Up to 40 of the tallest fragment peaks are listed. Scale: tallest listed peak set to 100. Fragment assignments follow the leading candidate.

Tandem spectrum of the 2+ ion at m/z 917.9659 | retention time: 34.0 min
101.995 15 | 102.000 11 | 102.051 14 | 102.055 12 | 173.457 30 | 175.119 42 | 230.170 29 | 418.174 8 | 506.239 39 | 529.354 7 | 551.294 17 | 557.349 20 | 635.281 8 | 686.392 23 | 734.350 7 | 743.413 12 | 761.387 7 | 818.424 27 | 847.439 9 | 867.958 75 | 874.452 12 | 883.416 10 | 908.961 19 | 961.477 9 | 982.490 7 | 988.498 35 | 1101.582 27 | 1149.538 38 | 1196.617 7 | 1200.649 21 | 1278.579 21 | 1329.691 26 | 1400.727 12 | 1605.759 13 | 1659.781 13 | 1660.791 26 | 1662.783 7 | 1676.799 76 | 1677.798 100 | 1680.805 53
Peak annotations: 175.12 = y1, 506.24 = y4, 1149.54 = y10, 988.50 = b6, 230.17 = tag ion, 1101.58 = b7, 1329.69 = b9, 686.39 = b3, 1278.58 = y11, 1200.65 = b8, 557.35 = b2, 908.96 = p-H2O^2, 551.29 = b7^2, 743.41 = b4, 874.45 = b5, 102.06 = imm. E, 1400.73 = b10, 961.48 = y8, 847.44 = y7, 635.28 = y5, 418.17 = y3-NH3, 529.35 = a2, 734.35 = y6
Possible peptides: {"(+229.16)-VK(+100.02)EGMNIVEAMER": "90%"}
Error: +0.3 ppm
Protein match: Peptidyl-prolyl cis-trans isomerase A (PPIA, P62937)
Position in protein: 132-144
Measured neutral mass: 1833.917 Da
Order not shown by the fragments: V1-K2, M11-E12

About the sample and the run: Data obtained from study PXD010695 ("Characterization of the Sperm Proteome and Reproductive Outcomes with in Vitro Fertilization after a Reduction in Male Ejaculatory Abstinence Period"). Sample source (organism): Homo sapiens. Cleaved with trypsin. Measured on Orbitrap Fusion (HCD).